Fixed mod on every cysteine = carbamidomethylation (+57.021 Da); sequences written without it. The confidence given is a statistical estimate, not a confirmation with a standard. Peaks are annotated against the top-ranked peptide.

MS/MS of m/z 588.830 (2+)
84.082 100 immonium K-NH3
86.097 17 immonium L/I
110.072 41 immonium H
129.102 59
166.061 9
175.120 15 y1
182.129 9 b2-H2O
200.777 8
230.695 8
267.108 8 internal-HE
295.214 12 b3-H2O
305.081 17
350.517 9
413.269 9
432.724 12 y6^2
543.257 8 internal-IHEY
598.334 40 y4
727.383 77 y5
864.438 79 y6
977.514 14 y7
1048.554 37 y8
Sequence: KAIHEYLFR, 0.99
Modified residues: none
Theoretical neutral mass: 1175.6451 Da
Matched intensity: 80%
Source protein: Plectin/eS10 N-terminal domain-containing protein (SMACR_06733, A0A8S8ZTD6)
Taxon: Sordaria macrospora
Residues the ladder does not order: Y6-F8

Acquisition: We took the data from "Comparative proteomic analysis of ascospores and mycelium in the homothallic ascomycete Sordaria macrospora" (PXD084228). The sample was prepared from Sordaria macrospora. Mycelium (liquid SWG, 4 days) or ascospores (solid SWG, 9-12 days) ground in liquid nitrogen, lysed; 12% SDS-PAGE lanes cut into 6 slices, in-gel digestion, C18 STAGE tips; nanoLC C18 on Q Exactive HF, data-dependent top-10 HCD. Sample conditions: genotype: wild type; medium: SWG medium. The proteins underwent trypsin digestion. The measurements used Q Exactive HF as the mass spectrometer and HCD for fragmentation.